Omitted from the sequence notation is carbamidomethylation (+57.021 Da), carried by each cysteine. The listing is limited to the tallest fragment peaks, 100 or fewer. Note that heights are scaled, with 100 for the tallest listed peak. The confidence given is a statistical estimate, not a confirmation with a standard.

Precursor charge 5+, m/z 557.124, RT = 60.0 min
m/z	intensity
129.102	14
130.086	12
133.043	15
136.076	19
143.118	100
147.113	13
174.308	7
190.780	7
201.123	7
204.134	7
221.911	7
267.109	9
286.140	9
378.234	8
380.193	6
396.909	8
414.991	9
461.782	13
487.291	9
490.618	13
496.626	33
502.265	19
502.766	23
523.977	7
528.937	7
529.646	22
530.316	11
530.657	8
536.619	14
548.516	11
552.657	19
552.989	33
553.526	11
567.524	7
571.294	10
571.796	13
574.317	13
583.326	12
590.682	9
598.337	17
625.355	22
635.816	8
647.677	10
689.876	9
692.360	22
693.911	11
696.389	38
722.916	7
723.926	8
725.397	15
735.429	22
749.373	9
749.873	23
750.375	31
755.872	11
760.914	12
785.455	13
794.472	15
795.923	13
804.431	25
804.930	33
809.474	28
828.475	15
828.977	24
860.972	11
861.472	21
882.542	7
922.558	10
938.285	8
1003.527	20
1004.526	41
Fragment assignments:
147.11 → y1
204.13 → y2
625.36 → y6
696.39 → y7
809.47 → y8
922.56 → y9
461.78 → y9(2+)
598.34 → y11(2+)
693.91 → b12(2+)
496.63 → b13(3+)
529.65 → b14(3+)
129.10 → y1-H2O
130.09 → y1-NH3
735.43 → b13-H2O(2+)
785.46 → b14-NH3(2+)
553.53 → prec-H2O(5+)
133.04 → imm. C(cam)
Best match: HIRRTRPTLTPGTVCILLAGRHAGK
P(correct): 90%
Also possible: none found
Modifications: only the fixed ones | Molecular formula: C120H209N43O31S | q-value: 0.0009 | Protein: Large ribosomal subunit protein eL6 (LOC113503104, A0A7E5WJ27) | Precursor neutral mass: 2780.584 Da | Order not fixed by the main ion series: H1-G12, C15-I16, G20-A23

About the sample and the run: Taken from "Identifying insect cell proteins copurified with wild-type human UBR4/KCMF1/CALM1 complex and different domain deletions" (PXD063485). Taxonomy: Trichoplusia ni. Recorded for this sample: strain: High Five cells; material: purified recombinant human UBR4/KCMF1/CALM1 complex with copurified insect proteins; extract: HisTrap affinity and size-exclusion purification. Proteins were cut into peptides with trypsin. Acquisition: HCD on Orbitrap Exploris 480.